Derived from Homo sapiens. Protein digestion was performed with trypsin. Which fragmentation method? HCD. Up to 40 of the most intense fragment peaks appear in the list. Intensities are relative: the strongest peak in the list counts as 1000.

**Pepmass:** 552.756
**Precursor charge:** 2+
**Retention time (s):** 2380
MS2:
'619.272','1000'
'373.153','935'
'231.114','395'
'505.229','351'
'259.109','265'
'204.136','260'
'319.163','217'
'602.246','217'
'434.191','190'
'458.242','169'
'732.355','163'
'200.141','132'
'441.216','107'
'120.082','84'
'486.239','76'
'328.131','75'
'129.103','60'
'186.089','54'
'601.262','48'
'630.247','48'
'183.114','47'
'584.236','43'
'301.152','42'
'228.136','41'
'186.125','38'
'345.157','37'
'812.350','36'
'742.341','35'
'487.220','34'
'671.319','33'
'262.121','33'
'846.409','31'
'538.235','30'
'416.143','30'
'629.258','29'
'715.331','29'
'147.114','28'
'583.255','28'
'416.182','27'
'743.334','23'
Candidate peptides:
1) [-17.0265]-QFNINADDGK | 0.99
PTMs: cyclisation to pyroglutamate on the N-terminus
Bonds covered: 8 of 9
Order not shown by the fragments: Q1-F2
Annotated peaks: 147.11 is y1, 204.14 is y2, 319.16 is y3, 434.19 is y4, 505.23 is y5, 619.27 is y6, 732.36 is y7, 259.11 is b2, 373.15 is b3, 486.24 is b4, 671.32 is b6, 129.10 is y1-H2O, 186.13 is y2-H2O, 301.15 is y3-H2O, 416.18 is y4-H2O, 487.22 is y5-H2O, 601.26 is y6-H2O, 602.25 is y6-NH3, 715.33 is y7-NH3, 583.26 is b5-NH3, 231.11 is a2, 345.16 is a3, 458.24 is a4, 186.09 is internal NA, 200.14 is internal NI-CO, 228.14 is internal NI, 262.12 is internal FN, 416.14 is internal NADD, 120.08 is imm F